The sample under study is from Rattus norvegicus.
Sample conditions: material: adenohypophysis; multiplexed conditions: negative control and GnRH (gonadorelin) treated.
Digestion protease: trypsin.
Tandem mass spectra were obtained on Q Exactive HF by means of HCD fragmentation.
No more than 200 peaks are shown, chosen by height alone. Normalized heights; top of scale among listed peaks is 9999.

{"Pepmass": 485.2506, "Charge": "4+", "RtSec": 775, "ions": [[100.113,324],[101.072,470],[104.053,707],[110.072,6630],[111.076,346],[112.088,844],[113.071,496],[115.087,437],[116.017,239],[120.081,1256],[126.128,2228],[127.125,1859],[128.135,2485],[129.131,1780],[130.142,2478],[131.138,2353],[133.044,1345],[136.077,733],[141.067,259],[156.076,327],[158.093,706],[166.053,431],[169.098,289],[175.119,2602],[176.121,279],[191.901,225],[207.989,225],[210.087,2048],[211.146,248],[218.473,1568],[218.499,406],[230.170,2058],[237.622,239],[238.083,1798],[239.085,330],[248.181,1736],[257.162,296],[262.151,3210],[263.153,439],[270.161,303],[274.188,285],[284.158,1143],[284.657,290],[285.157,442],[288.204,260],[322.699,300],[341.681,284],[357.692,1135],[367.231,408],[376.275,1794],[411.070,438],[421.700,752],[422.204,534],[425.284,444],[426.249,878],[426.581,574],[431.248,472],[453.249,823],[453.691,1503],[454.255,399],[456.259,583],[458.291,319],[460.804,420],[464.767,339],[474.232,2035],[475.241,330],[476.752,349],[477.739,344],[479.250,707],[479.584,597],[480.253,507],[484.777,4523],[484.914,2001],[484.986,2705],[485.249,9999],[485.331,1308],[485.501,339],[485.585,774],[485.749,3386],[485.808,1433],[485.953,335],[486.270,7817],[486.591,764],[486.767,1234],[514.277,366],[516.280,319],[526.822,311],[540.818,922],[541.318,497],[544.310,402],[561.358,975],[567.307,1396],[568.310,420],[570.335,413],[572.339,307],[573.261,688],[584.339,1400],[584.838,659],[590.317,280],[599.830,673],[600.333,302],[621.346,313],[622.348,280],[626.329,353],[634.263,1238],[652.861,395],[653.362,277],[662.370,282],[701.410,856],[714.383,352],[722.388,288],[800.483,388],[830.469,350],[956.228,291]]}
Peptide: (tmt)-K(tmt)VYAC(cam)SHC(cam)PDSR, probability 0.99
Molecular formula: C76[13C]8H134N22[15N]2O24S2; Monoisotopic mass: 1936.9653 Da; Matched intensity: 43%; Backbone bonds with an ion: 8 of 11; From protein: Zinc finger protein 532 (Zfp532, A0A0G2JZQ5); Location: 1134-1145; Taxon: Rattus norvegicus; Neutral mass: 1936.973 Da; Residues whose order the peaks leave open: K1-Y3, P9-D10
Fragment annotation: H immonium = 110.072, H immonium isotope = 111.076, R-NH3 immonium = 112.088, tag reporter = 126.128, tag reporter = 127.125, tag reporter = 128.135, tag reporter = 129.131, tag reporter = 130.142, tag reporter = 131.138, C(cam) immonium = 133.044, Y immonium = 136.077, y1-NH3+ = 158.093, y1+ = 175.119, y1+ isotope = 176.121, tag ion = 230.170, y4++ = 237.622, y2+ = 262.151, y2+ isotope = 263.153, b3++ = 425.284, b4++ = 460.804, y4+ = 474.232, y4+ isotope = 475.241, p++++ = 485.249, p++++ isotope = 485.501, b5++ = 540.818, b5++ isotope = 541.318, b6++ = 584.339, b6++ isotope = 584.838, y5+ = 634.263, b7++ = 652.861, b7++ isotope = 653.362